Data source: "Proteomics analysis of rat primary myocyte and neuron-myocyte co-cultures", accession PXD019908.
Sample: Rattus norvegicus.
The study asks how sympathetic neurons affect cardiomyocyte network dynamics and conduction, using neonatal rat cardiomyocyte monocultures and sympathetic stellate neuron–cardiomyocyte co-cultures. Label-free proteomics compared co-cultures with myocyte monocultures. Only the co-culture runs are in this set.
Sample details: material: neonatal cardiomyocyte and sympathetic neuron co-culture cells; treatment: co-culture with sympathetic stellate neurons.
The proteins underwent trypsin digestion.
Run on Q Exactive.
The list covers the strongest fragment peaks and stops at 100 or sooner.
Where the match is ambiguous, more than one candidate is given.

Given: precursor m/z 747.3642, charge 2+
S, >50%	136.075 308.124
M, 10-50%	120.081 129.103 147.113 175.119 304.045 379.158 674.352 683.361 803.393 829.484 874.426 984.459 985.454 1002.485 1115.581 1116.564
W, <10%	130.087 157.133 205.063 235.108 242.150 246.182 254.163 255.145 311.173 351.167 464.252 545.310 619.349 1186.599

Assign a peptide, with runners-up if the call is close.
SGYAIQAEEEQLR [99%]

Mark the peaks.
136.075: immonium Y | 175.119: y1 | 235.108: internal YA | 242.150: internal IQ | 308.124: b3 | 351.167: a4 | 379.158: b4 | 545.310: y4 | 674.352: y5 | 803.393: y6 | 874.426: y7 | 984.459: y8-H2O | 985.454: y8-NH3 | 1002.485: y8 | 1115.581: y9 | 1186.599: y10

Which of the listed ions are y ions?
y1, y4, y5, y6, y7, y8, y9 and y10.

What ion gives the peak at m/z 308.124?
That's b3 at m/z 308.124, in other words the first 3 residues (SGY), charge 1+.

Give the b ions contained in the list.
b3 and b4.